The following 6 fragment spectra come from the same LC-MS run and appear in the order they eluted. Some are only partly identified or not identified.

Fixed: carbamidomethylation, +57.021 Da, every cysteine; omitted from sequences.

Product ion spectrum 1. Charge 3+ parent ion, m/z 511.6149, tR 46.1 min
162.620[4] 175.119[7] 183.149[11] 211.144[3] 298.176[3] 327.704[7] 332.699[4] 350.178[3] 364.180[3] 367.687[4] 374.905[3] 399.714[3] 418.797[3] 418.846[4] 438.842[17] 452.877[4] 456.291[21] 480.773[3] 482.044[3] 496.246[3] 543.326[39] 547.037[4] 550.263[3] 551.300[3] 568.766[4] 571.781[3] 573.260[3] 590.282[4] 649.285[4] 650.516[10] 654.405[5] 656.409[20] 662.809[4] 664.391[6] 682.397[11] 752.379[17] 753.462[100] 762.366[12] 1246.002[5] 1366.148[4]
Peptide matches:
1. RKS(ph)AGSIPLSPLAR 70%
2. RKSAGS(ph)IPLSPLAR 15%
Fragment ions (top candidate):
y_7: 753.46
y_5: 543.33
y_4: 456.29
y_6: 656.41
b_7-18: 762.37
b_7-98: 682.40
IP-28 internal: 183.15
y_1: 175.12
b_6-18: 649.29
IP internal: 211.14
SIP internal: 298.18

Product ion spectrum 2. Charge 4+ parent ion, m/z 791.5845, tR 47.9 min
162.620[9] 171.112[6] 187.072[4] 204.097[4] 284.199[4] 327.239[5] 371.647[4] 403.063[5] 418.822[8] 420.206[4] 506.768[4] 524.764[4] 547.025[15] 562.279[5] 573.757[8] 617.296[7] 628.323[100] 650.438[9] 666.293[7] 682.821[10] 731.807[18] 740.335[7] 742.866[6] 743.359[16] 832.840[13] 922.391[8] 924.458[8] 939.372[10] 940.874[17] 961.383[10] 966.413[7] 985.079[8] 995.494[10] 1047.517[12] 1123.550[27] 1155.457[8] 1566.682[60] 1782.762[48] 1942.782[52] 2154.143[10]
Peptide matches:
1. LGLAVM(ox)HGEAQCSESDMADGRHS(ph)PPCVR 90%
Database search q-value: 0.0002
Fragment ions:
y_5: 628.32
y_14-98: 1566.68
y_17-98: 1942.78
y_16-98: 1782.76
b_11: 1123.55
y_12^2: 731.81
y_16^2: 940.87
y_14^2: 832.84
y_9-98: 1047.52
b_10: 995.49
y_12-98^2: 682.82
b_9: 924.46
y_11-98^2: 617.30
y_13-98^2: 740.34
y_11^2: 666.29
b_2: 171.11
b_11^2: 562.28
b_3: 284.20
GE internal: 187.07

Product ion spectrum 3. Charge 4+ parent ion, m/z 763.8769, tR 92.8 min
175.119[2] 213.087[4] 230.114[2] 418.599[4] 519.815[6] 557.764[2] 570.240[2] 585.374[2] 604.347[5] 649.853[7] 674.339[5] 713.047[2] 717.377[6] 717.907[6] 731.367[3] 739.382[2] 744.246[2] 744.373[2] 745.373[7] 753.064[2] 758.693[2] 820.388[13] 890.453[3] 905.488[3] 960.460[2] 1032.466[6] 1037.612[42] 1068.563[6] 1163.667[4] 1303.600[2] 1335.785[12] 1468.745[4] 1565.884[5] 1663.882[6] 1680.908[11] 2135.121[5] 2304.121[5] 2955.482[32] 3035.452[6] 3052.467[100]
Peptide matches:
1. AASEKDFAPDLEDMVKTS(ph)PQARPTVIR 80%
2. AASEKDFAPDLEDMVKT(ph)SPQARPTVIR 5%
Fragment ions (top candidate):
precursor: 3052.47
y_9: 1037.61
b_8: 820.39
y_12-98: 1335.79
y_15-98: 1680.91
b_10: 1032.47
y_12^2: 717.38
y_14: 1663.88
y_11-98^2: 604.35
y_20: 2304.12
y_14-98: 1565.88
y_19-98: 2135.12
y_17^3: 674.34
y_16-98^2: 905.49
precursor-98^4: 739.38
PDLED internal: 570.24
y_1: 175.12
b_3: 230.11
y_5: 585.37

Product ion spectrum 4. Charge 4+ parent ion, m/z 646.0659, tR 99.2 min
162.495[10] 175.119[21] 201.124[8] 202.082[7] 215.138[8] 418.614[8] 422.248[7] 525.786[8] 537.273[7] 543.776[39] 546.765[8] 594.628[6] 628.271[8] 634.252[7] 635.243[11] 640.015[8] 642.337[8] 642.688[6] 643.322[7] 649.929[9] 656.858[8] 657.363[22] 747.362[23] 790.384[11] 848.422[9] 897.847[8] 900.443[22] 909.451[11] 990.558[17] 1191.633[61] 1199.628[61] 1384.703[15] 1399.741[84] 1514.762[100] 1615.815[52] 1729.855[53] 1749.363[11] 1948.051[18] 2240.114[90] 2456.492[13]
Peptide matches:
1. QKS(ph)LDISNTDSILFNLDEHRR 85%
2. other 15%
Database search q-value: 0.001
Fragment ions:
y_12: 1514.76
y_11: 1399.74
y_9: 1199.63
y_14: 1729.86
y_13: 1615.82
y_8^2: 543.78
y_15-17^2: 900.44
y_1: 175.12
b_5-17: 635.24
y_10^2: 656.86
IS internal: 201.12
b_5-18: 634.25
SN internal: 202.08

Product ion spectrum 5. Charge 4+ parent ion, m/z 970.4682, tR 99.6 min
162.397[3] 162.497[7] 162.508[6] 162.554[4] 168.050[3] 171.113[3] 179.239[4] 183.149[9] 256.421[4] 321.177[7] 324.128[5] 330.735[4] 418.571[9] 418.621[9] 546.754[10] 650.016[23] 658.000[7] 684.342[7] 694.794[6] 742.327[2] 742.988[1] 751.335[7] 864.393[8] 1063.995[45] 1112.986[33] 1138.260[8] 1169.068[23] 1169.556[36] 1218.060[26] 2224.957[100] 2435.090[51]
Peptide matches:
1. AVSETLTESKPTSIPLPSSDSQASEVDQHET(ph)LLSSK 20%
2. AVSETLTESKPTSIPLPSSDSQAS(ph)EVDQHETLLSSK 10%
3. AVSETLTESKPTSIPLPSSDS(ph)QASEVDQHETLLSSK 10%
4. AVSETLTESKPTSIPLPSS(ph)DSQASEVDQHETLLSSK 10%
5. other 50%
Fragment ions (top candidate):
y_20: 2224.96
y_22: 2435.09
y_20-98^2: 1064.00
y_20^2: 1112.99
y_22^2: 1218.06
y_22-98^2: 1169.07
y_3: 321.18
y_12-98^2: 684.34
b_2: 171.11
y_20^3: 742.33

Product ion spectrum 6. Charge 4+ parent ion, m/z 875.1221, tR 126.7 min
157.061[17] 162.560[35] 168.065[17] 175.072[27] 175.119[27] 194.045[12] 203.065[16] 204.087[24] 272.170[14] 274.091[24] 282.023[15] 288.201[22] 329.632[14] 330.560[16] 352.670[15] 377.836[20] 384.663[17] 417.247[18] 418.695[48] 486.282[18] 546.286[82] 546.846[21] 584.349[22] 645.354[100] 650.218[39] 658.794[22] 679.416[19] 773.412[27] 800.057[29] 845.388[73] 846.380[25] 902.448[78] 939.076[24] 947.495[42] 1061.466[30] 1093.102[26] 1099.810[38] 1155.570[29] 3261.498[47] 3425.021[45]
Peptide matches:
1. DSDDDEEVVHVDRDHFM(ox)DEFFEQVEEIR 90%
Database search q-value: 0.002
Fragment ions:
y_5: 645.35
y_4: 546.29
y_7: 902.45
y_6: 773.41
a_2: 175.07
y_1: 175.12
y_2: 288.20
y_3: 417.25
b_2: 203.07

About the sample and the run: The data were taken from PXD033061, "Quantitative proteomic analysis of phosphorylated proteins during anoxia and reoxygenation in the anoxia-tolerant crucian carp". Sample: Carassius carassius. Enzyme used for proteolysis: trypsin. MS instrument: Q Exactive.